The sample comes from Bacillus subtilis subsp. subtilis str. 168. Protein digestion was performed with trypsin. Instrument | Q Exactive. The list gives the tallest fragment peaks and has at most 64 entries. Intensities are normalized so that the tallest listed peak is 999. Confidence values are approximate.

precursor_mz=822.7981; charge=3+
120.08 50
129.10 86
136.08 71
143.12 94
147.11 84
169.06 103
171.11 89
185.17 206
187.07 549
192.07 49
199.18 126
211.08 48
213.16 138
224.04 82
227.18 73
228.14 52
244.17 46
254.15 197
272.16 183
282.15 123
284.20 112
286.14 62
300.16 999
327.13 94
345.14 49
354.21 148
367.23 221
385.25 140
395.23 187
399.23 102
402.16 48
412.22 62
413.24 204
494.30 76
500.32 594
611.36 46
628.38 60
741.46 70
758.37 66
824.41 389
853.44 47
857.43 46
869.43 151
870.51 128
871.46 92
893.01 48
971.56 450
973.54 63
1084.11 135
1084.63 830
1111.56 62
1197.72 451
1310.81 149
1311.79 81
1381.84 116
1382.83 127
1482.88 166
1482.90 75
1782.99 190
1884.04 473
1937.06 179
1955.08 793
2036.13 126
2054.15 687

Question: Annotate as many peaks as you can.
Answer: 300.16 = b3 | 1084.63 = y10 | 1955.08 = y19 | 2054.15 = y20 | 500.32 = y5 | 187.07 = b2 | 1884.04 = y18 | 1197.72 = y11 | 971.56 = y9 | 185.17 = internal IV-CO | 413.24 = b4 | 1782.99 = y17 | 395.23 = b4-H2O | 272.16 = a3 | 1937.06 = y19-H2O | 1310.81 = y12 | 385.25 = a4 | 213.16 = internal IV | 1084.11 = y21++ | 870.51 = y8 | 199.18 = internal II-CO | 2036.13 = y20-H2O | 282.15 = b3-H2O | 1381.84 = y13 | 284.20 = internal GII | 169.06 = b2-H2O | 143.12 = internal GI-CO | 327.13 = internal NET-H2O | 171.11 = internal GI | 129.10 = y1-H2O | 147.11 = y1 | 494.30 = b5-H2O | 1482.90 = y14 | 227.18 = internal II | 741.46 = y7 | 628.38 = y6 | 345.14 = internal NET | 402.16 = internal TGNE | 611.36 = y6-NH3

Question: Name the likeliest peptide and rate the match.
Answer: EGIIVATGNETALLLTELQPAGKK
Confidence: confident, 99%

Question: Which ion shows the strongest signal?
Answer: m/z 300.16 is labelled b3, which refers to the first 3 residues (EGI), charge 1+.

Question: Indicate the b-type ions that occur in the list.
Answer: b2, b3 and b4.

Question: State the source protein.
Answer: Methionyl-tRNA formyltransferase (fmt, P94463), residues 268 to 291.